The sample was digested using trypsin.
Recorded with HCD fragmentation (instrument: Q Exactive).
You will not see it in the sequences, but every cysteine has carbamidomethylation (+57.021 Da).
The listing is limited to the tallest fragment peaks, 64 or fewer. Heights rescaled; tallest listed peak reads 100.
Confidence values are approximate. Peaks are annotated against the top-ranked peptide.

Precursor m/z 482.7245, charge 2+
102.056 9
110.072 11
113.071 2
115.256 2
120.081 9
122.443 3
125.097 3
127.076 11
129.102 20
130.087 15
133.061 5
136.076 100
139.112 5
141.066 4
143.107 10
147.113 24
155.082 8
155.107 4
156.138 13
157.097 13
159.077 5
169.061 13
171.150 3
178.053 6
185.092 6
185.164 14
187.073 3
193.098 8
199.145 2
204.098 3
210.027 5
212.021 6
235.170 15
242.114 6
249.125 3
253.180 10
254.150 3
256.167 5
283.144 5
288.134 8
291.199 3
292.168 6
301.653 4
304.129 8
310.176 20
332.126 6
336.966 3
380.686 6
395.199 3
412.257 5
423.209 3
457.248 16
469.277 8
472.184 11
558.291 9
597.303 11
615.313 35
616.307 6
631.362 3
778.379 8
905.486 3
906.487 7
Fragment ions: 102.06 a(1), 120.08 imm F, 129.10 y(1)-H2O, 130.09 y(1)-NH3, 136.08 imm Y, 147.11 y(1), 159.08 a(2), 169.06 b(2)-H2O, 187.07 b(2), 249.13 internal TF, 292.17 y(2)-H2O, 310.18 y(2), 332.13 b(3)-H2O, 380.69 y(6)-H2O 2+, 457.25 y(3), 558.29 y(4), 597.30 y(5)-H2O, 615.31 y(5), 778.38 y(6)
Hits:
- EGYGTFYK (0.99)
PTMs: none
Chemical formula: C46H61N9O14
Calculated mass: 963.4338 Da
Precursor mass error: +0.7 ppm
Explained intensity: 54%
Bonds covered: 6 of 7
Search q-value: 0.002